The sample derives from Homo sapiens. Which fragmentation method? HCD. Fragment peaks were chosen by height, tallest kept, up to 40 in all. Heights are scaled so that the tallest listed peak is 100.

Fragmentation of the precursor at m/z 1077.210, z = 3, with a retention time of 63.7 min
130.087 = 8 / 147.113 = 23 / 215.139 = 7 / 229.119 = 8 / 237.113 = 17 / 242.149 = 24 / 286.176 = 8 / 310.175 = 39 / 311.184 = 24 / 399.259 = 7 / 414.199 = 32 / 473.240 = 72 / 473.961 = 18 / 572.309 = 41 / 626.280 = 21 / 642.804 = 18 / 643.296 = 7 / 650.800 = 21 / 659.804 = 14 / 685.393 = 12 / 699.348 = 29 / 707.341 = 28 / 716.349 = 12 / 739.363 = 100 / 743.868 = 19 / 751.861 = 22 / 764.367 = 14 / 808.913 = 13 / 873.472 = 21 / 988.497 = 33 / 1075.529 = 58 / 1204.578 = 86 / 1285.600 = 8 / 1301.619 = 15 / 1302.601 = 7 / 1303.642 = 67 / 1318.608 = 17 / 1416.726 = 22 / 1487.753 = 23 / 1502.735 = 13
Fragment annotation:
  130.087 y(1)-NH3
  147.113 y(1)
  215.139 TL internal
  229.119 DL internal
  242.149 LQ internal
  286.176 TLA internal
  310.175 y(2)
  311.184 b(2)-NH3
  399.259 TLAI internal
  414.199 LQGD internal
  473.240 y(3)
  572.309 y(4)
  685.393 y(5)
  873.472 y(7)
  988.497 y(8)
  1075.529 y(9)
  1204.578 y(10)
  1303.642 y(11)
  1416.726 y(12)
  1487.753 y(13)
Plausible peptides:
* [Carbamyl]-RKLQGDPDLPMSFTLAIVESDSTIVYYK [90%]
PTMs: carbamylation on the N-terminus; Formula: C145H229N35O46S; Explained intensity: 60%; From protein: tRNA-splicing endonuclease subunit Sen15 (TSEN15, Q8WW01); Position in protein: 127-154; Precursor neutral mass: 3228.608 Da; Stretches of unproven order: R1-L15, S22-T23